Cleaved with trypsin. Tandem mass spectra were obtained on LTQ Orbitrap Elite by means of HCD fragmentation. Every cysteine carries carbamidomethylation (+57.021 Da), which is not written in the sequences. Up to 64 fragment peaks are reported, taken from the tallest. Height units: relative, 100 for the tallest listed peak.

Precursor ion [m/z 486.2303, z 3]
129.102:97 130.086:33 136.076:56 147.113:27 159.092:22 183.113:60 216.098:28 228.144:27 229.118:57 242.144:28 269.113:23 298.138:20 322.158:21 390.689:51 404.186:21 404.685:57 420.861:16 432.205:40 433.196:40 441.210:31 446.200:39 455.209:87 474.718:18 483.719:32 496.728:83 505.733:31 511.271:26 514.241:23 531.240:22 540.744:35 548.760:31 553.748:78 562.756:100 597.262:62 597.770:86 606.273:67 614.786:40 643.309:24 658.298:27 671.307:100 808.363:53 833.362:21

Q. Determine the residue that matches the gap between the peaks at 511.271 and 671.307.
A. Delta = 160.036; match: cysteine (C) with carbamidomethylation (residue mass 160.031).

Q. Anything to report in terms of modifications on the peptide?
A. No, nothing to report.

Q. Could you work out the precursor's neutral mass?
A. By the relation M = (m/z − 1.00728) × 3, M is 1455.669 Da.

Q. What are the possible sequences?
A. RAPWCHTTNSQV (high)

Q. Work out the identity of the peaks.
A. 159.09 (imm(W)), 216.10 (internal TN), 228.14 (b_2), 229.12 (y_2-17), 404.69 (b_6(2+)), 446.20 (b_7-18(2+)), 455.21 (b_7(2+)), 496.73 (b_8-18(2+)), 505.73 (b_8(2+)), 511.27 (b_4), 531.24 (y_5-17), 553.75 (b_9-18(2+)), 562.76 (b_9(2+)), 597.26 (b_10-18(2+)), 606.27 (b_10(2+)), 643.31 (a_5), 671.31 (b_5), 808.36 (b_6)